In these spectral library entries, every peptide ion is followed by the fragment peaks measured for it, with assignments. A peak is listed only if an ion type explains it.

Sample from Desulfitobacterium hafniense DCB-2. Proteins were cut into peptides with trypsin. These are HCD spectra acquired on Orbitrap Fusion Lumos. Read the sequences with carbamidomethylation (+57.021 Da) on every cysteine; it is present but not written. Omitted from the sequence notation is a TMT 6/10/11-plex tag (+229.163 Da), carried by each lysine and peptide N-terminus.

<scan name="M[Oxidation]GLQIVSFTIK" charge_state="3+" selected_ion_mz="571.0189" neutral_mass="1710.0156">
<mz>101.0719 120.0819 207.1147 230.1723 235.1100 376.2795 434.2314 483.3177 489.3645 547.3166 590.4131 611.3772 647.3811 675.3760 724.4621 737.4824 760.4651 788.4607 806.5051 823.5297 824.5161 887.5292 923.5842 956.5517 974.5612</mz>
<intensity>78 276 160 229 48 699 172 89 471 379 453 366 54 1000 204 166 64 424 84 74 402 80 52 83 46</intensity>
<ion>"imm(Q)" "imm(F)" "SF-CO internal" "tag ion" "SF internal" "y_1" "b_2" "b_3-CH4SO" "y_2" "b_3" "y_3" "b_4-CH4SO" "a_4" "b_4" "b_5-CH4SO" "y_4" "a_5" "b_5" "y_5-H2O" "b_6-CH4SO" "y_5" "b_6" "y_6" "b_7-H2O" "b_7"</ion>
</scan>
ID confidence: 99%

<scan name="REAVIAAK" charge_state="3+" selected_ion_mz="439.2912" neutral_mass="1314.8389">
<mz>230.1724 293.6821 376.2795 447.3174 498.2924 518.3553 569.3300 631.4398 657.4305 668.3986 685.4266</mz>
<intensity>1000 76 375 183 83 224 139 68 97 108 89</intensity>
<ion>"tag ion" "b_3++" "y_1" "y_2" "b_2-NH3" "y_3" "b_3-NH3" "y_4" "a_4" "b_4-NH3" "b_4"</ion>
</scan>
ID confidence: 99%

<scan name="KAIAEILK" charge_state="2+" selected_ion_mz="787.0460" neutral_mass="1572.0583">
<mz>230.1721 376.2798 486.3232 489.3649 542.8661 559.4390 587.4343 602.4501 630.4772 658.4725 731.4938 743.5618 771.5574 778.0402 802.5316 842.5951 915.6168 943.6436 971.6385 986.6544 1056.7281 1084.7242 1197.8090</mz>
<intensity>939 479 247 333 90 193 561 239 121 432 149 162 361 72 336 300 211 178 1000 423 128 500 372</intensity>
<ion>"tag ion" "y_1" "b_5++" "y_2" "b_6++" "a_1" "b_1" "y_3" "a_2" "b_2" "y_4" "a_3" "b_3" "precursor-H2O++" "y_5" "b_4" "y_6" "a_5" "b_5" "y_7" "a_6" "b_6" "b_7"</ion>
</scan>
ID confidence: 99%

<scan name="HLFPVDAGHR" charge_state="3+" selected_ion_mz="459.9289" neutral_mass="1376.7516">
<mz>110.0724 120.0820 158.0941 169.1353 175.1208 184.1201 195.0896 197.1305 230.1726 240.6628 266.1276 295.1544 312.1586 312.1811 314.1978 339.2379 352.1765 367.2331 369.2033 376.1999 381.1557 423.2142 440.2410 452.3232 480.3184 538.2424 555.2689 599.3929 627.3880 654.3380 734.3666 751.3912</mz>
<intensity>87 481 38 239 224 46 40 46 230 30 33 48 75 30 23 160 37 1000 73 44 28 53 504 108 683 58 493 91 332 220 28 302</intensity>
<ion>"imm(H)" "imm(F)" "y_1-NH3" "PV-CO internal" "y_1" "b_1++" "GH internal" "PV internal" "tag ion" "b_2++" "AGH internal" "y_2-NH3" "PVD internal" "y_2" "b_3++" "a_1" "y_3-NH3" "b_1" "y_3" "y_7++" "DAGH internal" "y_4-NH3" "y_4" "a_2" "b_2" "y_5-NH3" "y_5" "a_3" "b_3" "y_6" "y_7-NH3" "y_7"</ion>
</scan>
ID confidence: 99%